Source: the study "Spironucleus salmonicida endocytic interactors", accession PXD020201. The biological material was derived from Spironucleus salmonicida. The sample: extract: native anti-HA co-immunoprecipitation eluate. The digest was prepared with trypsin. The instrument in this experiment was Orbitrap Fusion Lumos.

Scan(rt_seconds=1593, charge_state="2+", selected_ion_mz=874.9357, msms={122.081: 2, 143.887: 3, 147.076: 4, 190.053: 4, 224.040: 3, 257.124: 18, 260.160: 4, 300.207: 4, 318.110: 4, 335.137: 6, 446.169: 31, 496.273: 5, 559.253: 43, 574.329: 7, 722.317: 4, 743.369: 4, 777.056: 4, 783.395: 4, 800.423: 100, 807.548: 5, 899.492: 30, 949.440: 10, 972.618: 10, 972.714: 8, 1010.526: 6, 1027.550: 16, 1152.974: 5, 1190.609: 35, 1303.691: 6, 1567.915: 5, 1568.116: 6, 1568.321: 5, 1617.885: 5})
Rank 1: [Acetyl]-M[Oxidation]QQLYQVPEGQLTR
ID confidence: confident
Molecular formula: C75H121N21O25S; Theoretical neutral mass: 1747.8563 Da; Error: +0.3 ppm; Matched intensity: 79%; Bond coverage: 8 of 13
Fragment matches:
* 574.33 = y_5
* 800.42 = y_7 +PE
* 899.49 = y_8 +V
* 1027.55 = y_9 +Q
* 1190.61 = y_10 +Y
* 1303.69 = y_11 +L
* 190.05 = b_1 +[Acetyl]-M[Oxidation]
* 318.11 = b_2 +Q
* 446.17 = b_3 +Q
* 559.25 = b_4 +L
* 722.32 = b_5 +Y
* 949.44 = b_7 +QV
* 783.40 = y_7-17
* 1010.53 = y_9-17
* 257.12 = int(QQ)